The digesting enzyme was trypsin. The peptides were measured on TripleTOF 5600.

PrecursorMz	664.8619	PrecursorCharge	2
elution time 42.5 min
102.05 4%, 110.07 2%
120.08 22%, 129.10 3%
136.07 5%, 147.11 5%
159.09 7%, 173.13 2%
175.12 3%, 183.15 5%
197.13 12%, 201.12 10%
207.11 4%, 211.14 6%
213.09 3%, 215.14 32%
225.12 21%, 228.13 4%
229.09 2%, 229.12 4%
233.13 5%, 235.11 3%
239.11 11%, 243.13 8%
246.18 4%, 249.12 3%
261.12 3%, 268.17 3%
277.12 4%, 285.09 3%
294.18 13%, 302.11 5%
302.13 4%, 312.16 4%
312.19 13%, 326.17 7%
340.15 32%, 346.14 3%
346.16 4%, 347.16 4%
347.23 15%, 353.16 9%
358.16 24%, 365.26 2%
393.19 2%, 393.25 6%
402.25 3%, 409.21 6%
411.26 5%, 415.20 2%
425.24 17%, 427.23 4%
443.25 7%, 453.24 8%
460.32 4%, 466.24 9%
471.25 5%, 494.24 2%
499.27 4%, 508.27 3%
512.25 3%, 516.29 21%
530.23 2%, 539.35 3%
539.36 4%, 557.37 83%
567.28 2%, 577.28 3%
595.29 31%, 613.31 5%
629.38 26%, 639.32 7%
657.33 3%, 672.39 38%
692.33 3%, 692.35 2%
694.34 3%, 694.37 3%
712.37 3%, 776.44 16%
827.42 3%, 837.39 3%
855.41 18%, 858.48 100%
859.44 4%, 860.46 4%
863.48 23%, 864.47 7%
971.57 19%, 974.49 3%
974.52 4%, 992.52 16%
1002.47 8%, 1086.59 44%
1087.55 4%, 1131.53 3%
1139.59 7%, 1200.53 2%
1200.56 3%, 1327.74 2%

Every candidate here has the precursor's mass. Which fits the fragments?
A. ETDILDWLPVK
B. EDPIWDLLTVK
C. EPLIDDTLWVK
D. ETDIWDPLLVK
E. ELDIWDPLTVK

E = ELDIWDPLTVK. Matched b and y ions: 2 for A, 4 for B, 2 for C, 2 for D and 13 for E.

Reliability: confident, 99%
Fragment assignments: y7+ = 858.48, y5+ = 557.37, y9+ = 1086.59, y6+ = 672.39, a2+ = 215.14, b3-H2O+ = 340.15, b3+ = 358.16, b2-H2O+ = 225.12, y8+ = 971.57, y3+ = 347.23, int PLT-H2O = 294.18, int PLT = 312.19, int TV = 201.12, b2+ = 243.13, b4-H2O+ = 453.24, immonium W = 159.09, b5-H2O+ = 639.32, int DPL = 326.17, a4+ = 443.25, int PL = 211.14, b4+ = 471.25, int PLTV = 411.26, y1+ = 147.11, int WD = 302.11, y2+ = 246.18, a1+ = 102.05, y4+ = 460.32, y5-H2O+ = 539.35, y1-H2O+ = 129.10, int IWDP = 512.25, b5+ = 657.33, int DP = 213.09, int TV-CO = 173.13, int DIWD = 530.23, int DIW = 415.20